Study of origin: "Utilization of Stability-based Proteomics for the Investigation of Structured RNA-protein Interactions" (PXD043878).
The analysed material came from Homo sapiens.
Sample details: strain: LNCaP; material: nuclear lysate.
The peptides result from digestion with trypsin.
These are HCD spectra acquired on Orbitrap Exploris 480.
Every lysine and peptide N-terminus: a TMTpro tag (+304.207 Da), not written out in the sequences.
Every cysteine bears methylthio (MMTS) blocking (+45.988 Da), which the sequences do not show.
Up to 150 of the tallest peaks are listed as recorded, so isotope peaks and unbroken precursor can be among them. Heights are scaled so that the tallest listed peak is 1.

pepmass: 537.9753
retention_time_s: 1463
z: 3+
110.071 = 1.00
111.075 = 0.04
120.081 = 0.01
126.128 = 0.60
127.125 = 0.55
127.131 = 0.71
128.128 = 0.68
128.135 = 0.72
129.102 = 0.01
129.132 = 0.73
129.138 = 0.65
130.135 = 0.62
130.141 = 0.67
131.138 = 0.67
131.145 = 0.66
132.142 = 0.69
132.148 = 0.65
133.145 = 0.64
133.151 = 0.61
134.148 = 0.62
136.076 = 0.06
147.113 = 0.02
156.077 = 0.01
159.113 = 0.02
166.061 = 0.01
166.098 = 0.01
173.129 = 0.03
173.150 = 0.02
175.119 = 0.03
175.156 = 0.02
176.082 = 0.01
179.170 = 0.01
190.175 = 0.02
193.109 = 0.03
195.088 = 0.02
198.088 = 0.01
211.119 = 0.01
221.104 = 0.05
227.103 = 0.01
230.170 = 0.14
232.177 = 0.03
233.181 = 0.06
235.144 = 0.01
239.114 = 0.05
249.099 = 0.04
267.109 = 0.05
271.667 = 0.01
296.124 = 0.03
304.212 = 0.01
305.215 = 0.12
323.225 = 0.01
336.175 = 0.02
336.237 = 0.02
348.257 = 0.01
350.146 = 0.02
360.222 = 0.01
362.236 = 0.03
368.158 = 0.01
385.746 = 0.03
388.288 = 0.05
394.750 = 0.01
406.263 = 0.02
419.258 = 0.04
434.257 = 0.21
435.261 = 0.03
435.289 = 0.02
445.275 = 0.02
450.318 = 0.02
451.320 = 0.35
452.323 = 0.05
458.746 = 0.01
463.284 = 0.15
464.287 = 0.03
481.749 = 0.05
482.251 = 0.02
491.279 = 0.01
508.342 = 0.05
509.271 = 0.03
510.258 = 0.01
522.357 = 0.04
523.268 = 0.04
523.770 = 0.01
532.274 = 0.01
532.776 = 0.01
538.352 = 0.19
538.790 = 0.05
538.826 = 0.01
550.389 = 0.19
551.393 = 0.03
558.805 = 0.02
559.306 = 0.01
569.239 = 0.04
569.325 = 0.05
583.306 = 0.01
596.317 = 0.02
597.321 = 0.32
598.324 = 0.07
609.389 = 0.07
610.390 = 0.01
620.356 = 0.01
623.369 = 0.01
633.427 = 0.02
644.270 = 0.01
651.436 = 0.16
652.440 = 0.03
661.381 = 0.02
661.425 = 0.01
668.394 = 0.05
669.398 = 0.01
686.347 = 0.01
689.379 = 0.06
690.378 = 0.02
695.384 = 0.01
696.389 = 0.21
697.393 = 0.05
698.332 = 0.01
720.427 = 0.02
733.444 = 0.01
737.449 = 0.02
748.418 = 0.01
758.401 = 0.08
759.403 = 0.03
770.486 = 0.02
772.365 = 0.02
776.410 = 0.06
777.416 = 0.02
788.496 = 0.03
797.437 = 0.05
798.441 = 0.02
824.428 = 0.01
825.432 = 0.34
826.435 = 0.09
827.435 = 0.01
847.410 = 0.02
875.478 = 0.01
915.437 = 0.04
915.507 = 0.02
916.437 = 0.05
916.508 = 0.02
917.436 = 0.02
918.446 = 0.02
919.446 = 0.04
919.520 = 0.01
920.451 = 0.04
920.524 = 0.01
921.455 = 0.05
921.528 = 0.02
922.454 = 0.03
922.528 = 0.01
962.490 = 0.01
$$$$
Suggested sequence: GTPESVQSAK (0.99)
Modified residues: only the fixed ones
Error: -5.2 ppm
Bonds covered: 8 of 9
Organism: Homo sapiens
Measured neutral mass: 1610.904 Da
Order taken from the database: P3-E4
Assigned peaks: 129.132: reporter, 128.135: reporter, 127.131: reporter, 132.142: reporter, 128.128: reporter, 130.141: reporter, 131.138: reporter, 131.145: reporter, 129.138: reporter, 132.148: reporter, 133.145: reporter, 130.135: reporter, 134.148: reporter, 133.151: reporter, 126.128: reporter, 127.125: reporter, 451.320: y1, 463.284: b2, 305.215: cleaved tag, 758.401: b5-H2O, 609.389: y3, 689.379: b4, 776.410: b5, 452.323: y1 13C, 522.357: y2, 362.236: b1, 464.287: b2 13C, 759.403: b5-H2O 13C, 435.289: a2, 690.378: b4 13C, 720.427: y4-NH3, 777.416: b5 13C, 661.381: a4, 445.275: b2-H2O, 737.449: y4, 360.222: y4-H2O²⁺, 748.418: a5, 610.390: y3 13C, 875.478: b6